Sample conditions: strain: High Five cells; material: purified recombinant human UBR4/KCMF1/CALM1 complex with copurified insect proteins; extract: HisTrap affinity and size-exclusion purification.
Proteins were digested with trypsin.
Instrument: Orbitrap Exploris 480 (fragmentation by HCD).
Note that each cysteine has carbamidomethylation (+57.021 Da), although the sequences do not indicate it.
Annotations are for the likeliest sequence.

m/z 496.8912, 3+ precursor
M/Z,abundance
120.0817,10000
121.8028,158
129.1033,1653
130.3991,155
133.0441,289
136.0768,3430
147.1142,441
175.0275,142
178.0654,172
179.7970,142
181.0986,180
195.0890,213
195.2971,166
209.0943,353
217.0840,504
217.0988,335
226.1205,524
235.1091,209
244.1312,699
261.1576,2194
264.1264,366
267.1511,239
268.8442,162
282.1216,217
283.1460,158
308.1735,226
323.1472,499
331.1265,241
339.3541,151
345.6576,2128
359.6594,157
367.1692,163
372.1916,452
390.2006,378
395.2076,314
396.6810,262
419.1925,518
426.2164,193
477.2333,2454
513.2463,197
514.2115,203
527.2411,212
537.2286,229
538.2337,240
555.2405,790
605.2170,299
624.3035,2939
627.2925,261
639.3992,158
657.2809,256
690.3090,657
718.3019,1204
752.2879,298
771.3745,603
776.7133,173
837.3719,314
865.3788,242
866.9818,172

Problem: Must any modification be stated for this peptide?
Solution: No, nothing to report.

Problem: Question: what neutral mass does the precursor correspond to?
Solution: Neutral mass: 1487.652 Da; formula: (m/z − 1.00728) × 3.

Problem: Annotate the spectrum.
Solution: 147.1142 -> y1+ +K | 261.1576 -> y2+ +N | 390.2006 -> y3+ +E | 477.2333 -> y4+ +S | 624.3035 -> y5+ +F | 771.3745 -> y6+ +F | 308.1735 -> b3+ +LGH | 395.2076 -> b4+ +S | 555.2405 -> b5+ +C | 718.3019 -> b6+ +Y | 359.6594 -> b6++ | 865.3788 -> b7+ +F | 129.1033 -> y1-H2O+ | 244.1312 -> y2-NH3+ | 372.1916 -> y3-H2O+ | 537.2286 -> b5-H2O+ | 527.2411 -> a5+ | 690.3090 -> a6+ | 195.0890 -> GH internal | 217.0840 -> SE internal | 217.0988 -> FS-H2O internal | 235.1091 -> FS internal | 282.1216 -> GHS internal | 331.1265 -> SEN internal | 120.0817 -> Imm-F | 133.0441 -> Imm-C(cam) | 136.0768 -> Imm-Y

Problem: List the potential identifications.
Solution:
1. LGHSCYFFSENK (0.99)

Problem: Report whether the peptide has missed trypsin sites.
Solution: Missed sites: 0.

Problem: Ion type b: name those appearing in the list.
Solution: b3, b4, b5, b6 and b7.

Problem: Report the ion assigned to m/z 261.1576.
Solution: The peak at m/z 261.1576 is the ion y2+, which here means the last 2 residues (NK), charge 1+.